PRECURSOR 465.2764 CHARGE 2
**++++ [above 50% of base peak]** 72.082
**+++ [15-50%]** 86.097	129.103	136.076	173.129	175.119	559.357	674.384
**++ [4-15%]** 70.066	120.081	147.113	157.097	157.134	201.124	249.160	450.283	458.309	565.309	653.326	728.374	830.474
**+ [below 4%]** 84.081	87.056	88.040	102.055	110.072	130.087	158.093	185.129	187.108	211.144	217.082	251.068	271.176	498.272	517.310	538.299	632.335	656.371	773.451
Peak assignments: imm(V) = 72.082 | imm(L/I) = 86.097 | imm(D) = 88.040 | a2 = 129.103 | b2 = 157.097 | y1-NH3 = 158.093 | y1 = 175.119 | internal-DT = 217.082 | y2-NH3 = 271.176 | y4 = 458.309 | y5 = 559.357 | y6-H2O = 656.371 | y6 = 674.384 | y7 = 773.451 | y8 = 830.474
Potential peptides:
#1 VGVDTGLLR (0.99)
Mods: none
Formula: C40H72N12O13
Calculated mass: 928.5342 Da
Precursor mass error: +4.4 ppm
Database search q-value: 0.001
Measured neutral mass: 928.538 Da
Order not fixed by the main ion series: G6-L8

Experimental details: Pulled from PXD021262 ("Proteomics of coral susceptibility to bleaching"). Recorded for this sample: organism: Montipora capitata; material: coral tissue and skeletal matrix. The protein sample was treated with trypsin for digestion. MS2 spectra: HCD, acquired on Q Exactive.